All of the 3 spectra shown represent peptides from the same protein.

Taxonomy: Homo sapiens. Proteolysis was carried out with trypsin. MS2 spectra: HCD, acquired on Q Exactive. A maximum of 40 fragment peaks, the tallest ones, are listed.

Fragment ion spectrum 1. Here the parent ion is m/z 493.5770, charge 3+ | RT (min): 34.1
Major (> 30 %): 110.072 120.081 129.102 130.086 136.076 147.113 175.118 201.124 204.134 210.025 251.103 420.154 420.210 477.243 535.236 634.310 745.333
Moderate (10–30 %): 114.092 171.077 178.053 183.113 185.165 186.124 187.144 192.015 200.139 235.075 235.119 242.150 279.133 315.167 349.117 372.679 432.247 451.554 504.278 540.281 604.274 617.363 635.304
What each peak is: y1 +K 147.113 | y2 +G 204.134 | y4 +SE 420.210 | y5 +D 535.236 | y6 +V 634.310 | b2 +M[Oxidation]S 235.075 | b3 +N 349.117 | b4 +A 420.154 | b6 +LA 604.274 | y1-H2O 129.102 | y1-NH3 130.086 | y2-H2O 186.124 | y3-H2O 315.167 | y7-NH3 745.333 | y7-H2O 2+ 372.679 | b2-CH4SO 171.077 | b6-CH4SO 540.281
Sequence: M[Oxidation]SNALAIQVDSEGK
P(correct): 99%

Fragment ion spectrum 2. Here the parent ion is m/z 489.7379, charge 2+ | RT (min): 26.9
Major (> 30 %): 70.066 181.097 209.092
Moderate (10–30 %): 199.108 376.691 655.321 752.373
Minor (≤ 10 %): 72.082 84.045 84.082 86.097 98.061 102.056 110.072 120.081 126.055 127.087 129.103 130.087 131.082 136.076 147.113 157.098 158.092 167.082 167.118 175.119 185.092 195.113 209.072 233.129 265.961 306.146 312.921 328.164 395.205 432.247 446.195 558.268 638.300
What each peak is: y1 +R 175.119 | y3 +GY 395.205 | y4 +Y 558.268 | y5 +P 655.321 | y5 2+ 328.164 | y6 +P 752.373 | y6 2+ 376.691 | y1-NH3 158.092 | y5-NH3 638.300 | b2-H2O 209.092 | b3-H2O 306.146 | a1 102.056 | a2 199.108 | internal-PP-CO 167.118 | internal-PP 195.113 | imm(P) 70.066 | imm(E-H2O) 84.045 | imm(Y) 136.076
Sequence: EPPPYGYR
P(correct): 99%

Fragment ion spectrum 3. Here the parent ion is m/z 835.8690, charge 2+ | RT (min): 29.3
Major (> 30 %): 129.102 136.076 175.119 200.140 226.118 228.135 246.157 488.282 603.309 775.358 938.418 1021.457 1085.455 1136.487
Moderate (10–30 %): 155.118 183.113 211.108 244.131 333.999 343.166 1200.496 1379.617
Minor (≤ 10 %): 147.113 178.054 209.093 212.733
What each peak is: y1 +R 175.119 | y2 +A 246.157 | y4 +LE 488.282 | y5 +D 603.309 | y7 +GD 775.358 | y8 +Y 938.418 | y9 +M[Oxidation] 1085.455 | y10 +D 1200.496 | b2 +NL 228.135 | b3 +D 343.166 | y9-CH4SO 1021.457 | y10-CH4SO 1136.487 | b2-NH3 211.108 | a2 200.140 | internal-DK 244.131 | imm(Y) 136.076
Sequence: NLDKDM[Oxidation]YGDDLEAR
P(correct): 99%

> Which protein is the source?
SNW domain-containing protein 1 (SNW1, Q13573).

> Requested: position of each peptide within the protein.
EPPPYGYR (40-47), MSNALAIQVDSEGK (82-95), NLDKDMYGDDLEAR (453-466).

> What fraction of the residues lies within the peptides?
Of the 536 residues in the protein, the peptides cover 36, or 7%.